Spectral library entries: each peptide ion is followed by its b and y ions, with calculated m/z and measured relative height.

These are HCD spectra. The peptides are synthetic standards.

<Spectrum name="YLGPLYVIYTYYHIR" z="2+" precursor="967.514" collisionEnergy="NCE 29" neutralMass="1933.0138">
<peak_mz>175.12 277.15 431.23 544.31 588.33 751.39 800.93 806.44 829.44 852.44 1015.50 1128.58 1227.65 1390.72 1657.87</peak_mz>
<intensity>19 19 17 13 12 18 32 15 18 38 92 100 59 44 18</intensity>
<label>"y1" "b2" "b4" "b5" "y4" "y5" "y12(2+)" "b7" "y13(2+)" "y6" "y7" "y8" "y9" "y10" "y13"</label>
</Spectrum>

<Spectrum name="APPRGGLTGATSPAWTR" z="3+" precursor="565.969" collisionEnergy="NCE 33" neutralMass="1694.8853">
<peak_mz>169.10 175.12 276.17 315.67 359.19 375.72 404.23 422.25 439.75 462.25 490.27 533.28 536.29 630.34 649.38 717.37 750.43 764.40 807.45 812.93 818.42 878.48 889.45 946.47 979.53 1066.56</peak_mz>
<intensity>13 8 6 33 6 3 16 1 7 16 3 20 4 100 11 40 7 41 23 5 29 22 5 10 4 5</intensity>
<label>"b2" "y1" "y2" "y5(2+)" "y6(2+)" "b8(2+)" "b9(2+)" "b4" "b10(2+)" "y3" "b11(2+)" "y4" "b6" "y5" "b7" "y6" "b8" "y15(2+)" "b9" "y16(2+)" "y7" "b10" "y8" "y9" "b11" "b12"</label>
</Spectrum>

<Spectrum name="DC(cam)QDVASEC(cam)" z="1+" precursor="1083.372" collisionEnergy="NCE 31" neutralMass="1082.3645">
<peak_mz>179.05 276.06 308.09 395.12 404.12 519.15 618.22 689.26</peak_mz>
<intensity>13 44 7 9 39 100 25 12</intensity>
<label>"y1" "b2" "y2" "y3" "b3" "b4" "b5" "b6"</label>
</Spectrum>

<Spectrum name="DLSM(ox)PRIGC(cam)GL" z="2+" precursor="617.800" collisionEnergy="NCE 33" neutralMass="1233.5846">
<peak_mz>132.10 189.12 229.12 316.15 349.15 386.71 406.18 460.23 503.74 519.26 675.36 716.34 772.41 829.42 886.45 919.45 1006.48 1046.48 1103.50</peak_mz>
<intensity>8 14 28 16 5 4 2 3 2 2 3 2 100 2 2 8 18 2 2</intensity>
<label>"y1" "y2" "b2" "b3" "y3" "y7(2+)" "y4" "y8(2+)" "y9(2+)" "y5" "y6" "b6" "y7" "b7" "b8" "y8" "y9" "b9" "b10"</label>
</Spectrum>

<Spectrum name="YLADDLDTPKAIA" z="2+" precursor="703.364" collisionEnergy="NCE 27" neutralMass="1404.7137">
<peak_mz>203.14 274.18 277.15 348.19 402.27 463.22 499.32 578.25 600.37 602.30 621.83 658.84 691.33 715.40 806.36 828.48 907.40 943.51 1058.54 1129.57 1203.59 1242.66</peak_mz>
<intensity>8 2 85 14 3 11 38 9 16 29 4 13 4 23 6 14 11 18 32 100 21 7</intensity>
<label>"y2" "y3" "b2" "b3" "y4" "b4" "y5" "b5" "y6" "b11(2+)" "y12(2+)" "b12(2+)" "b6" "y7" "b7" "y8" "b8" "y9" "y10" "y11" "b11" "y12"</label>
</Spectrum>

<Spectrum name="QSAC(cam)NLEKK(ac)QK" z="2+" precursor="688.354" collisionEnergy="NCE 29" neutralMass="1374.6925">
<peak_mz>147.11 216.10 275.17 287.14 445.28 573.37 580.81 615.30 624.32 702.41 815.50 929.54 1089.57 1101.54 1160.61 1229.59 1247.64</peak_mz>
<intensity>78 43 61 52 74 85 100 53 89 67 25 57 53 14 55 16 19</intensity>
<label>"y1" "b2" "y2" "b3" "y3" "y4" "y9(2+)" "b10(2+)" "y10(2+)" "y5" "y6" "y7" "y8" "b9" "y9" "b10" "y10"</label>
</Spectrum>

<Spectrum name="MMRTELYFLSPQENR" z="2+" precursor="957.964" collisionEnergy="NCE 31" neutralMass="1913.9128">
<peak_mz>175.12 289.16 643.32 649.28 730.35 990.50 1153.56 1185.58 1266.65 1272.61 1496.74 1626.77</peak_mz>
<intensity>33 100 33 33 67 67 33 33 67 67 33 33</intensity>
<label>"y1" "y2" "y5" "b5" "y6" "y8" "y9" "b9" "y10" "b10" "y12" "b13"</label>
</Spectrum>

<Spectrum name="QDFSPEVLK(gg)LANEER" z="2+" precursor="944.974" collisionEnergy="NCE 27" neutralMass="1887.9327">
<peak_mz>175.12 244.09 304.16 391.16 433.20 478.19 487.26 547.25 593.33 618.28 704.29 706.38 731.37 749.90 803.36 823.43 880.94 916.44 973.51 1086.59 1158.58 1185.66 1271.66 1314.70 1342.70 1411.75 1498.79 1645.85</peak_mz>
<intensity>9 25 13 31 7 24 2 28 3 48 4 78 60 18 5 8 3 7 63 68 6 28 4 9 3 100 23 4</intensity>
<label>"y1" "b2" "y2" "b3" "y3" "b4" "y7(2+)" "y4" "y9(2+)" "y5" "b6" "y11(2+)" "y6" "y12(2+)" "b7" "y13(2+)" "y14(2+)" "b8" "y7" "y8" "b9" "y9" "b10" "y10" "b11" "y11" "y12" "y13"</label>
</Spectrum>

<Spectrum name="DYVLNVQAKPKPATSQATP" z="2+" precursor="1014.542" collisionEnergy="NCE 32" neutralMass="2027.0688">
<peak_mz>116.07 217.12 279.10 378.17 491.25 605.29 677.38 704.36 772.38 832.42 900.48 903.46 906.49 957.03 997.53 1125.63 1196.66 1256.70 1324.72 1424.79 1537.83</peak_mz>
<intensity>10 11 93 100 20 16 1 25 6 3 2 4 3 4 15 6 6 2 4 3 2</intensity>
<label>"y1" "y2" "b2" "b3" "b4" "b5" "b12(2+)" "b6" "y8" "b7" "y9" "b8" "b17(2+)" "y18(2+)" "y10" "y11" "y12" "b11" "y13" "b13" "y15"</label>
</Spectrum>